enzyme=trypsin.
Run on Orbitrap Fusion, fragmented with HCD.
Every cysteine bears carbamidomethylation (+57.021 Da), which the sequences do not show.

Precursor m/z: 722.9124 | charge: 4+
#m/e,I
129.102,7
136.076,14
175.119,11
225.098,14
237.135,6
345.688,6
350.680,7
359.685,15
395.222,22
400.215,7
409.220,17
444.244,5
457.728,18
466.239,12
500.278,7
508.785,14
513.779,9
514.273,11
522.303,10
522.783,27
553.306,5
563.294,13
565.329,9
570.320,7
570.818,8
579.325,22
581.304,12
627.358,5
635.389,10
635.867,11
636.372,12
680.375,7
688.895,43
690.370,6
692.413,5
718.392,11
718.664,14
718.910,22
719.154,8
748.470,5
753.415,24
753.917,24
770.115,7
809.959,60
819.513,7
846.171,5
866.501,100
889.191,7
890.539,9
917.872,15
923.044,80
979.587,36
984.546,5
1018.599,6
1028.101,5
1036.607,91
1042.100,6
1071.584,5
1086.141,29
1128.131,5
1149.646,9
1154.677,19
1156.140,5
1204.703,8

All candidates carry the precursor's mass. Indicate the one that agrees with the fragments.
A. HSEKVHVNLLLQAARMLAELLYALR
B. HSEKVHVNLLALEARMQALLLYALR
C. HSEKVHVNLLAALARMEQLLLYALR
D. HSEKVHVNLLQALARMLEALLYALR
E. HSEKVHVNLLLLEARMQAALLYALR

E fits best. Ion types: b and y; matched: 21 for A, 19 for B, 19 for C, 20 for D and 27 for E.

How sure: secure
Fragment ions: immonium Y (136.076); y1+ (175.119); b2+ (225.098); internal-VH (237.135); b6-H2O++ (350.680); b6++ (359.685); b7-H2O++ (400.215); b7++ (409.220); internal-SEKV (444.244); b8-NH3++ (457.728); b8++ (466.239); b9-H2O++ (513.779); b9-NH3++ (514.273); y4+ (522.303); b9++ (522.783); a5+ (553.306); b5-H2O+ (563.294); b10-H2O++ (570.320); b10-H2O++ isotope (570.818); b10++ (579.325); b5+ (581.304); b11-NH3++ (627.358); y5+ (635.389); b11++ (635.867); b11++ isotope (636.372); y12-NH3++ (680.375); y12++ (688.895); b12++ (692.413); parent-NH3++++ (718.664); parent-NH3++++ isotope (718.910); y6+ (748.470); y13++ (753.415); y13++ isotope (753.917); y20+++ (770.115); y14++ (809.959); y7+ (819.513); y15++ (866.501); y8+ (890.539); y16++ (923.044); y17++ (979.587); y9+ (1018.599); y18-NH3++ (1028.101); y18++ (1036.607); y19++ (1086.141); y10+ (1149.646); y20++ (1154.677)